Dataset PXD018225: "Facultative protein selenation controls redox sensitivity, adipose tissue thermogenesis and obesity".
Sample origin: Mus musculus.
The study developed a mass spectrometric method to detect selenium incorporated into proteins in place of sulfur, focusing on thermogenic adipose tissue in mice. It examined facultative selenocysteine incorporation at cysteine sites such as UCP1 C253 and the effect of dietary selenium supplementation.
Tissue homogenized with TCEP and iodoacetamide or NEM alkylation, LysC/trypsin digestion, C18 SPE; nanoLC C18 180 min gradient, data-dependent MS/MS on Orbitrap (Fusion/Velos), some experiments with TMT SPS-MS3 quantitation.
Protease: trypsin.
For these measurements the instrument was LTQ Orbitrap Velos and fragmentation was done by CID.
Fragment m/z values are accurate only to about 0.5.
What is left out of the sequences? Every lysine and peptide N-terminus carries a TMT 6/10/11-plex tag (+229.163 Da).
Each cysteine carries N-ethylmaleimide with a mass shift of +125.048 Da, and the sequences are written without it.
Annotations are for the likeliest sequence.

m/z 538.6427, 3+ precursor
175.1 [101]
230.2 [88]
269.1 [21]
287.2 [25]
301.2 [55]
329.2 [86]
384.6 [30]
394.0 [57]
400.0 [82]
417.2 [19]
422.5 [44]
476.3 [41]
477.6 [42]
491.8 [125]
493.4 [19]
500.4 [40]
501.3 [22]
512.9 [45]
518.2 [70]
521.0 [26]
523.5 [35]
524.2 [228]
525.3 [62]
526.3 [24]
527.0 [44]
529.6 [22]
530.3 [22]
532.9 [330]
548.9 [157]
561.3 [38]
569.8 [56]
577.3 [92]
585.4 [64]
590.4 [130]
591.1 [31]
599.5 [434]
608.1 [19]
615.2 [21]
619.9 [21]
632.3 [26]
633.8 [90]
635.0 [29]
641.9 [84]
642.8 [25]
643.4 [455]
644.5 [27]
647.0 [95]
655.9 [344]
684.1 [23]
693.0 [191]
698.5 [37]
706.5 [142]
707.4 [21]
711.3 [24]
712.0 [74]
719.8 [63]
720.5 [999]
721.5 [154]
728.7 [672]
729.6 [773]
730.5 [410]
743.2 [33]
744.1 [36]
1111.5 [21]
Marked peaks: 175.1 = y1 | 728.7 = y8 | 720.5 = b13++ | 532.9 = parent-H2O+++
ID: DGATRRPGATGGLR
Probability correct: 80%
Other contenders: none
Neutral mass: 1612.906 Da